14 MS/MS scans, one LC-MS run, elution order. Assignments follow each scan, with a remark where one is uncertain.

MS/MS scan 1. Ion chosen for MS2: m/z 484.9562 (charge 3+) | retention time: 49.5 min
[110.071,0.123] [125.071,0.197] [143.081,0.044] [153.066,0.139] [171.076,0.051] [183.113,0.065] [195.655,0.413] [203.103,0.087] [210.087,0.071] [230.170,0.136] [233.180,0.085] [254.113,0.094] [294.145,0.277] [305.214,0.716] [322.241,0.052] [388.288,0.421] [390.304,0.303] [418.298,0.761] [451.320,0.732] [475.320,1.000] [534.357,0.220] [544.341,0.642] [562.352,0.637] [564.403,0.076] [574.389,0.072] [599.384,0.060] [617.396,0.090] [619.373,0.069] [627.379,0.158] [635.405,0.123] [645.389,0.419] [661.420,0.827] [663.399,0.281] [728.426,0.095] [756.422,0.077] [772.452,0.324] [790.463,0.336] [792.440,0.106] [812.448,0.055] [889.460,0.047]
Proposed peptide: (+304.21)-IGSTEN(-17.03)LK(+304.21), 90%
Elemental formula: C52[13C]14H111N11[15N]4O20 | Calculated monoisotopic mass: 1451.8481 Da | Precursor error: -0.9 ppm | Explained intensity: 72% | Cleavages seen: 7 of 7
Explained peaks: 475.320 = b2, 661.420 = y3, 418.298 = b1, 451.320 = y1, 305.214 = cleaved tag, 544.341 = b3-H2O, 562.352 = b3, 645.389 = b4-H2O, 790.463 = y4, 772.452 = y4-H2O, 390.304 = a1, 663.399 = b4, 534.357 = a3, 635.405 = a4, 792.440 = b5, 564.403 = y2, 889.460 = b6

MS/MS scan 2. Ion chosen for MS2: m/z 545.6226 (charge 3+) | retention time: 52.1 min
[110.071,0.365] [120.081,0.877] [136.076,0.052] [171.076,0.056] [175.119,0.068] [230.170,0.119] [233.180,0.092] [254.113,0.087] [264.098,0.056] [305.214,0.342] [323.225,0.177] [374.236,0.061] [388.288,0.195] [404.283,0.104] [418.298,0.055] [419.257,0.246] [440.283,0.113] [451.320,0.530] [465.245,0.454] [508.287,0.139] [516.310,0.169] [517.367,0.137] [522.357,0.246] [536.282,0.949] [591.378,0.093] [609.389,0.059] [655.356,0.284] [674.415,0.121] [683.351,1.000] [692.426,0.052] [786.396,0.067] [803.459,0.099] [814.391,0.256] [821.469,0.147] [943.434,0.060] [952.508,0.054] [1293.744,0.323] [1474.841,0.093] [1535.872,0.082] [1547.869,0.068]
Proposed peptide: (+304.21)-C(+57.02)AFMET(-18.01)SAK(+304.21), 85%; (+304.21)-C(+57.02)AFMETS(-18.01)AK(+304.21), 5%
Elemental formula: C59[13C]14H117N13[15N]4O20S2 | Calculated monoisotopic mass: 1633.8453 Da | Precursor error: +0.4 ppm | Explained intensity: 69% | Cleavages seen: 8 of 8
Explained peaks for the leading candidate: 683.351 = b3, 536.282 = b2, 120.081 = imm F, 451.320 = y1, 465.245 = b1, 305.214 = cleaved tag, 655.356 = a3, 814.391 = b4, 522.357 = y2, 821.469 = y5, 508.287 = a2, 674.415 = y4-H2O, 803.459 = y5-H2O, 591.378 = y3-H2O, 786.396 = a4, 943.434 = b5, 609.389 = y3, 171.076 = internal T(-18.01)S, 952.508 = y6, 692.426 = y4

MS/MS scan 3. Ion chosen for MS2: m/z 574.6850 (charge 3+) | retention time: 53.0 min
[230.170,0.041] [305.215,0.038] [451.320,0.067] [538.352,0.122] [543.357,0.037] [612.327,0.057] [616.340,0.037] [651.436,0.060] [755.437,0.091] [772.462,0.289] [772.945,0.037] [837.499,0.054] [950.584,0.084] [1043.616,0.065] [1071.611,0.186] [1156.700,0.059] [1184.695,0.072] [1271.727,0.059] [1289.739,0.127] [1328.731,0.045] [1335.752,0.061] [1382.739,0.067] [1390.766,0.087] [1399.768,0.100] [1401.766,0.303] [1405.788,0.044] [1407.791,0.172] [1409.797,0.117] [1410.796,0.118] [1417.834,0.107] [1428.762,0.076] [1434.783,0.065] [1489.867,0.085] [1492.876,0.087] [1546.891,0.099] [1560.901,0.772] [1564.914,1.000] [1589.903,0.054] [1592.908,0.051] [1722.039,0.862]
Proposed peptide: (+304.21)-VRPDLGELSK(+304.21), 99%
Elemental formula: C64[13C]14H134N16[15N]4O22 | Calculated monoisotopic mass: 1721.0333 Da | Precursor error: -0.1 ppm | Explained intensity: 36% | Cleavages seen: 5 of 9
Explained peaks: 1722.039 = precursor, 772.462 = b4, 1071.611 = b7, 538.352 = y2, 755.437 = b4-NH3, 950.584 = y6, 1184.695 = b8, 451.320 = y1, 1043.616 = a7, 651.436 = y3, 1156.700 = a8, 1271.727 = b9, 837.499 = y5, 305.215 = cleaved tag, 543.357 = b2-NH3

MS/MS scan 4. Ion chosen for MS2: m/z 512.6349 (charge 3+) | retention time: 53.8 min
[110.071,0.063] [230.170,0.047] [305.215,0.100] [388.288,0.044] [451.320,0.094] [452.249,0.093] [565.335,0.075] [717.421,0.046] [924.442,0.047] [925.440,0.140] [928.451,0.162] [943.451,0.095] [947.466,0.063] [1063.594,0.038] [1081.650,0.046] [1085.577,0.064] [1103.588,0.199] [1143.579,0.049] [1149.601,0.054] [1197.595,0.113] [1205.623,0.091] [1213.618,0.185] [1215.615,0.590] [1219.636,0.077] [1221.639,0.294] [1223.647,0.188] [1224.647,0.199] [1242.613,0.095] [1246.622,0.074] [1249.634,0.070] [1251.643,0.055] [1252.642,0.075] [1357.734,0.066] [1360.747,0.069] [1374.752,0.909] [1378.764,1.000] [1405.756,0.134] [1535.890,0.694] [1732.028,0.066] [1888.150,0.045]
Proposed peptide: no reliable match

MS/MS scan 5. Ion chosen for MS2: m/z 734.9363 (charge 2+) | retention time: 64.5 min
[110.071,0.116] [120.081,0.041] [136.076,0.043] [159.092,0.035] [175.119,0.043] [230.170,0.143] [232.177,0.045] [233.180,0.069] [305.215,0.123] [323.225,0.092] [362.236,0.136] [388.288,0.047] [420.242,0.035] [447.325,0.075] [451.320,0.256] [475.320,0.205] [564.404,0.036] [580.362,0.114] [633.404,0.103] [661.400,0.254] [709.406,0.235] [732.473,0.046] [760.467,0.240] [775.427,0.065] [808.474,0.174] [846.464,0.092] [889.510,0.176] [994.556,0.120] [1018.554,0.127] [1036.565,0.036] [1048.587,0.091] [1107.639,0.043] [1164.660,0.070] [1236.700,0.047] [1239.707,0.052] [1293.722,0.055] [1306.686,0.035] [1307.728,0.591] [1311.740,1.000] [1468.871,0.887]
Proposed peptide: (+304.21)-GLWVEEK(+304.21), 99%
Elemental formula: C56[13C]14H111N11[15N]4O18 | Calculated monoisotopic mass: 1467.8583 Da | Precursor error: -0.1 ppm | Explained intensity: 54% | Cleavages seen: 6 of 6
Explained peaks: 1468.871 = precursor, 451.320 = y1, 661.400 = b3, 760.467 = b4, 709.406 = y3, 475.320 = b2, 889.510 = b5, 808.474 = y4, 362.236 = b1, 1018.554 = b6, 305.215 = cleaved tag, 994.556 = y5, 580.362 = y2, 633.404 = a3, 447.325 = a2, 732.473 = a4, 1107.639 = y6, 159.092 = imm W

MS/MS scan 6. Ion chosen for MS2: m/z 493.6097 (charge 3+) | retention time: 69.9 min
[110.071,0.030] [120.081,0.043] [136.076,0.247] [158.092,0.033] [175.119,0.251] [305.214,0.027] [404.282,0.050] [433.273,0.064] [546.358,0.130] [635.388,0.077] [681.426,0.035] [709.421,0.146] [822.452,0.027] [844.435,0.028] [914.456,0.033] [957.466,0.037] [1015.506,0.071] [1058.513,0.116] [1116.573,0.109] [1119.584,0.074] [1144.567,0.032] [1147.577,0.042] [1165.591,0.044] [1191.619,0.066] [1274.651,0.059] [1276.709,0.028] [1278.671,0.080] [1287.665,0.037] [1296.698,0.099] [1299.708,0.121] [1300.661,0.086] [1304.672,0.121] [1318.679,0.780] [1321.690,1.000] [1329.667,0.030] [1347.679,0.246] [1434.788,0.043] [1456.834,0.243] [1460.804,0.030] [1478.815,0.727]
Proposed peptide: (+304.21)-VTSTEFISLR with a sodium ion in place of a proton (+21.982 Da); the site is not settled, 40%
Explained peaks: 1478.815 = precursor, 175.119 = y1, 1058.513 = y9-NH3, 635.388 = y5, 1191.619 = b8, 404.282 = b1, 120.081 = imm F, 957.466 = y8-NH3, 158.092 = y1-NH3, 844.435 = b5, 305.214 = cleaved tag

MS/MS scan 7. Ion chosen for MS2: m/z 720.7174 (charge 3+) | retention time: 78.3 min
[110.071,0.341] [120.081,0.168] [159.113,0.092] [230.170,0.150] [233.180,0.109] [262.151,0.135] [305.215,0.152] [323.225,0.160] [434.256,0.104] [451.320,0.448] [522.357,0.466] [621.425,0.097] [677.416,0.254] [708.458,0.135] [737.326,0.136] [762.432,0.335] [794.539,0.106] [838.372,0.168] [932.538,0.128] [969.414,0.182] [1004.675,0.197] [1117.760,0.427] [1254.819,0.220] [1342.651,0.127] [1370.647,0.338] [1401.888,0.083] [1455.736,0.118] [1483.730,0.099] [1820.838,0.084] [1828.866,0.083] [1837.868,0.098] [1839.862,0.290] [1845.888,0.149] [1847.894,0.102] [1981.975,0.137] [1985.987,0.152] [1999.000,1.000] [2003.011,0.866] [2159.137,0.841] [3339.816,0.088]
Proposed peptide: unassigned

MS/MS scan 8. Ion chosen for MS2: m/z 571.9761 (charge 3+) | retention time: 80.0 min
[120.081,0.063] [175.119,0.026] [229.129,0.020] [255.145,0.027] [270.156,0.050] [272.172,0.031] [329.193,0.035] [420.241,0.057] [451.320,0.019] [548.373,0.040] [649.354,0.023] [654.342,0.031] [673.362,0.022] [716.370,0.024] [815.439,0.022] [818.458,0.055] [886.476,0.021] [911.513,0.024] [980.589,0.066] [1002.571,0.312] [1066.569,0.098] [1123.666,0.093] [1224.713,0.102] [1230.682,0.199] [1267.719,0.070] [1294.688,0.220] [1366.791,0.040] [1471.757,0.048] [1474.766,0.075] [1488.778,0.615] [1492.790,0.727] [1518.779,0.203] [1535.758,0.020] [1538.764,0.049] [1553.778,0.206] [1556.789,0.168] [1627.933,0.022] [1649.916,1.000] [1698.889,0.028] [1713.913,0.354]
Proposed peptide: no reliable match

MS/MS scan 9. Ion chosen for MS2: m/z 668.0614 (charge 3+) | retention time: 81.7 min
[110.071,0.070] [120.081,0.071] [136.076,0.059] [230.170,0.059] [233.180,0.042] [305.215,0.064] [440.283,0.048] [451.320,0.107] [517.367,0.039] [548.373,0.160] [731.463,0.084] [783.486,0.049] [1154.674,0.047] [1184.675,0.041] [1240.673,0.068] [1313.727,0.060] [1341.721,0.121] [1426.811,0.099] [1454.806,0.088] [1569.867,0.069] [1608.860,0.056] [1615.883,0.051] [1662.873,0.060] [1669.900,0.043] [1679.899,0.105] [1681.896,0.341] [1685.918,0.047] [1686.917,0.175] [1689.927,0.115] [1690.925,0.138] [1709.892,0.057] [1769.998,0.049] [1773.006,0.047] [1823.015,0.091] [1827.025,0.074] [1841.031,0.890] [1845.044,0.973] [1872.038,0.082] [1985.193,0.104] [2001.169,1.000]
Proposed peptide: (+304.21)-SILTEQLETIPK(+304.21) + a sodium ion in place of a proton (+21.982 Da) (site open), 40%
Explained peaks: 548.373 = y2, 1341.721 = b9, 451.320 = y1, 1426.811 = a10, 1454.806 = b10, 1240.673 = b8, 305.215 = cleaved tag, 1313.727 = a9, 1154.674 = y7

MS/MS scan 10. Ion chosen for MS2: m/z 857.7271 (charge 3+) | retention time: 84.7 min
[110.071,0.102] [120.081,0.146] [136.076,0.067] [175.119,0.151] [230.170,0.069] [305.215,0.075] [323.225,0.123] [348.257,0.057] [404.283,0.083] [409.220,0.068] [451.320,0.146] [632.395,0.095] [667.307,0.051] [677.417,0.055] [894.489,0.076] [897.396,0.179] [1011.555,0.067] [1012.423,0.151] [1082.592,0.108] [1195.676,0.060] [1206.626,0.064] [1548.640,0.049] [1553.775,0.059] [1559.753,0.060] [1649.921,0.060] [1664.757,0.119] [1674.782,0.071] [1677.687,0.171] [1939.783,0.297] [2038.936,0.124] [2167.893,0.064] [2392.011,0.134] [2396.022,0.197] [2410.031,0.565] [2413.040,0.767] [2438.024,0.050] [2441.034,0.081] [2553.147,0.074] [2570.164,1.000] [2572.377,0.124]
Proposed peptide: (+304.21)-VIDFDENTALDDTEEESFR, carrying a sodium ion in place of a proton (+21.982 Da) at an undetermined site, 40%
Explained peaks: 1939.783 = y16, 897.396 = y7, 1677.687 = y14, 175.119 = y1, 1012.423 = y8, 120.081 = imm F, 632.395 = b3, 404.283 = b1, 894.489 = b5, 305.215 = cleaved tag, 1674.782 = b12, 409.220 = y3, 2167.893 = y18, 1559.753 = b11, 667.307 = y5

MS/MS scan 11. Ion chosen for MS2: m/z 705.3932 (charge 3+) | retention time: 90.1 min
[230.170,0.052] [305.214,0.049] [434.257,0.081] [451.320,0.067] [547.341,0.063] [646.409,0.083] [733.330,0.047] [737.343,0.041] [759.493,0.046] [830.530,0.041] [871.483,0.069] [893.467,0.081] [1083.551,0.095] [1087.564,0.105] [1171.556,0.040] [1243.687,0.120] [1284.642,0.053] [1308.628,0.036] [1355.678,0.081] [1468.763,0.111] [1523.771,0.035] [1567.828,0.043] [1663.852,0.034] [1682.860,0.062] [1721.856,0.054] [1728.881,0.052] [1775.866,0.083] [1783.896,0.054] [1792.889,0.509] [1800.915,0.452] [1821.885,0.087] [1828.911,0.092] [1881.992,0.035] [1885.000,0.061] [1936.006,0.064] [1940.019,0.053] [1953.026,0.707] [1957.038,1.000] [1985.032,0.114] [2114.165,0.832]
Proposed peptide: (+304.21)-ELVLALYDYQEK(+304.21), carrying a sodium ion in place of a proton (+21.982 Da) at an undetermined site, 90%
Explained peaks: 2114.165 = precursor, 1243.687 = b8, 1468.763 = y9, 646.409 = b3, 1355.678 = y8, 434.257 = b1, 871.483 = y4, 451.320 = y1, 547.341 = b2, 1284.642 = y7, 305.214 = cleaved tag, 759.493 = b4, 1567.828 = y10, 830.530 = b5, 1171.556 = y6, 1663.852 = b11

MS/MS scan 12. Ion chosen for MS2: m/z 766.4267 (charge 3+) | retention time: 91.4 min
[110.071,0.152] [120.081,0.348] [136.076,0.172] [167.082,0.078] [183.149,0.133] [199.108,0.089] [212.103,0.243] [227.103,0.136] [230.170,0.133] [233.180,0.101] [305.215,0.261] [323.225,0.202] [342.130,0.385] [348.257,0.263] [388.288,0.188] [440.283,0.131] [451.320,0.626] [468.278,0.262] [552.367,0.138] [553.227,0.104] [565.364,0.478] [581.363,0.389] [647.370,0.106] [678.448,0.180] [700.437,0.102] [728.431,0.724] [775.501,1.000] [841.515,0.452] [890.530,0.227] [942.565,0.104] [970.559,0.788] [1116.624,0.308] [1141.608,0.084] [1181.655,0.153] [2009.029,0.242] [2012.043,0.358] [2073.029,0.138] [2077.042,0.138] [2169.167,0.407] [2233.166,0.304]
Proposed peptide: (+304.21)-YLFLEPNPEDPLNK(+304.21), 99%
Elemental formula: C95[13C]14H167N19[15N]4O30 | Calculated monoisotopic mass: 2296.2600 Da | Precursor error: -0.8 ppm | Explained intensity: 71% | Cleavages seen: 11 of 13
Explained peaks: 775.501 = y4, 970.559 = b5, 728.431 = b3, 451.320 = y1, 565.364 = y2, 841.515 = b4, 581.363 = b2, 342.130 = internal PED, 120.081 = imm F, 1116.624 = y7, 468.278 = b1, 305.215 = cleaved tag, 212.103 = internal PN, 890.530 = y5, 678.448 = y3, 136.076 = imm Y, 1181.655 = b7, 227.103 = internal EP, 440.283 = a1, 942.565 = a5, 553.227 = internal PNPED, 700.437 = a3, 199.108 = internal EP-CO

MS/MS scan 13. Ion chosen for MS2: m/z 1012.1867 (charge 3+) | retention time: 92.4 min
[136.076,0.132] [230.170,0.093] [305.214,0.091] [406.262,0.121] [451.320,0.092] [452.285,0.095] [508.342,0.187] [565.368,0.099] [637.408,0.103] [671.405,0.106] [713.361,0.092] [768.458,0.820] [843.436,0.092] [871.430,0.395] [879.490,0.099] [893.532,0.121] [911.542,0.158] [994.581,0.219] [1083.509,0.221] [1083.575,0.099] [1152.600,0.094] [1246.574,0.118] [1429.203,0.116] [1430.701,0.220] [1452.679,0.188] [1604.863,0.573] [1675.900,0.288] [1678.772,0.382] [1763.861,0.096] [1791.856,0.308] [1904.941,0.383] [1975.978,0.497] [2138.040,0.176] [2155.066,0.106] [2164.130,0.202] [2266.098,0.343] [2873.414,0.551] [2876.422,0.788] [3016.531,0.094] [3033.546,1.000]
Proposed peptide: (+304.21)-TFC(+57.02)GTPDYIAPEIIAYQPYGK(+304.21) + a sodium ion in place of a proton (+21.982 Da) (site open), 90%
Explained peaks: 768.458 = y4, 1604.863 = y11, 1975.978 = b15, 871.430 = b5, 1904.941 = b14, 1678.772 = b12, 1791.856 = b13, 1675.900 = y12, 1083.509 = b7, 1430.701 = b10, 2164.130 = y16, 508.342 = y2, 136.076 = imm Y, 406.262 = b1, 1246.574 = b8, 671.405 = y3, 879.490 = y5-NH3, 1763.861 = a13, 1152.600 = y18-H2O++, 451.320 = y1, 713.361 = b3, 843.436 = a5, 305.214 = cleaved tag

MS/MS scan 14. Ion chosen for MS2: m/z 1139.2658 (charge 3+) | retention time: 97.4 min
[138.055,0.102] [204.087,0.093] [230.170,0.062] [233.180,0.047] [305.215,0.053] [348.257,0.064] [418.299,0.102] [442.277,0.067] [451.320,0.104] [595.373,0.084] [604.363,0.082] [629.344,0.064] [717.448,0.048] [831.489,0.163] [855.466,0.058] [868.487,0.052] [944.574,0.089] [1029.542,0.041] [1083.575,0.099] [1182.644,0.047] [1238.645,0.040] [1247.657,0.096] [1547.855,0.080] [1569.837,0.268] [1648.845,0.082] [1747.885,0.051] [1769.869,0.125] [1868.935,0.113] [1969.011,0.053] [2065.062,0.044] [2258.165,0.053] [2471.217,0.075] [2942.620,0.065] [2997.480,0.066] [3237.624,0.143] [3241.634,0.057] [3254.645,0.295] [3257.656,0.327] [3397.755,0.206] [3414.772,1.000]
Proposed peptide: (+304.21)-LGELNIGMDSLGNEVPVLNQQC(+57.02)LGSK(+304.21) and a sodium ion in place of a proton (+21.982 Da), position not fixed by the fragments, 90%
Explained peaks: 831.489 = b5, 1769.869 = b14, 1868.935 = b15, 451.320 = y1, 418.299 = b1, 1247.657 = b9, 944.574 = b6, 595.373 = y3, 604.363 = b3, 1547.855 = y11, 305.215 = cleaved tag, 1969.011 = y15, 868.487 = y5, 717.448 = b4, 2065.062 = b17, 1238.645 = y8

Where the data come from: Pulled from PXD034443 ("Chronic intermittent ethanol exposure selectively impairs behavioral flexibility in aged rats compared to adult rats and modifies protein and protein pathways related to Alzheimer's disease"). The sample was taken from Rattus norvegicus. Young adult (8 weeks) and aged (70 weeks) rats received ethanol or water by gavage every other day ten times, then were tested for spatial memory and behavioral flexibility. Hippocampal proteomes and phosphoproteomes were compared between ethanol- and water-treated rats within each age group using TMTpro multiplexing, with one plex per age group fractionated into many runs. Digestion enzyme: trypsin. Spectra were acquired on Q Exactive HF.